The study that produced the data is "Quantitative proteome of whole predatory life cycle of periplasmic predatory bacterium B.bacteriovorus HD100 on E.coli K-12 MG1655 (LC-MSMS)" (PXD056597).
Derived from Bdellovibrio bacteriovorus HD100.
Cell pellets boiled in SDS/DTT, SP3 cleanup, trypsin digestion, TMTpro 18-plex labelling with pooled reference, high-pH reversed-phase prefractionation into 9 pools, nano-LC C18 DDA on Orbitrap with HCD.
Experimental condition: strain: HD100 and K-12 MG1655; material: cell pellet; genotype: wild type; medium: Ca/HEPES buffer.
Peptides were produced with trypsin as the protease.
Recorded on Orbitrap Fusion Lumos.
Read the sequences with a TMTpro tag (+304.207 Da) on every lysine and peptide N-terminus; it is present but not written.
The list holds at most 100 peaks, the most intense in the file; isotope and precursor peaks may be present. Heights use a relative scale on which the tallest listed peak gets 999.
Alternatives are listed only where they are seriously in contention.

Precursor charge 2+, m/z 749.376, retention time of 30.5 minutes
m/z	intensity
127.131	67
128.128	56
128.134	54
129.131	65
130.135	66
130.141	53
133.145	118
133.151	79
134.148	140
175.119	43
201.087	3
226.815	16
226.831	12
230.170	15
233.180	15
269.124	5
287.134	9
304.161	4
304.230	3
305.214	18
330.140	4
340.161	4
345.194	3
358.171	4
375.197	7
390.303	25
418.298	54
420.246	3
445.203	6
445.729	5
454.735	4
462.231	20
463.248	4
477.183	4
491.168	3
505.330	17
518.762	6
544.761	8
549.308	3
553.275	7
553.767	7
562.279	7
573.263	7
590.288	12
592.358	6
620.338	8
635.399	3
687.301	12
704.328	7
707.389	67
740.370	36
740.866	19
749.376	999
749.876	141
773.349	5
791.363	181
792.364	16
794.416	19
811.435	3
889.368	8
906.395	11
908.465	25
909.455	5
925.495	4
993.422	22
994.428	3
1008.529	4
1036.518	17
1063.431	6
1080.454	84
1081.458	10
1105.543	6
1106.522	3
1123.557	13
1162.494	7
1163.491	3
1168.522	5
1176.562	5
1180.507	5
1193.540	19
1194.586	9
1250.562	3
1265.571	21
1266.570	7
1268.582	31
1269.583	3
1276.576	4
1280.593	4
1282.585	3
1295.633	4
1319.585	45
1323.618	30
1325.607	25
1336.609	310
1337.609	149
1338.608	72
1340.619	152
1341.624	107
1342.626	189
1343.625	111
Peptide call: LSSDSNQSAER, probability 99%
Modified residues: only the fixed ones
Cleavages seen: 10 of 10
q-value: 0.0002
Species: Bdellovibrio bacteriovorus
Neutral mass: 1496.737 Da
Residues whose order the peaks leave open: none
Peak identities:
  749.38 p++
  791.36 y7+
  749.88 p++ isotope
  134.15 tag reporter
  133.15 tag reporter
  1080.45 y10+
  133.15 tag reporter
  127.13 tag reporter
  707.39 b4+
  130.14 tag reporter
  129.13 tag reporter
  128.13 tag reporter
  128.13 tag reporter
  418.30 b1+
  130.14 tag reporter
  175.12 y1+
  740.37 p-H2O++
  390.30 a1+
  908.47 b6+
  993.42 y9+
  462.23 y4+
  794.42 b5+
  740.87 p-H2O++ isotope
  305.21 tag ion
  505.33 b2+
  1036.52 b7+
  792.36 y7+ isotope
  1123.56 b8+
  590.29 y5+
  687.30 y6-NH3+
  906.40 y8+
  1081.46 y10+ isotope
  287.13 y2-NH3+
  1194.59 b9+
  889.37 y8-NH3+
  375.20 y3+
  704.33 y6+
  573.26 y5-NH3+
  592.36 b3+
  445.20 y4-NH3+
  1063.43 y10-NH3+
  1105.54 b8-H2O+
  773.35 y7-H2O+
  358.17 y3-NH3+
  1008.53 a7+
  330.14 internal SNQ
  304.16 y2+
  201.09 internal AE
  1106.52 b8-NH3+
  994.43 y9+ isotope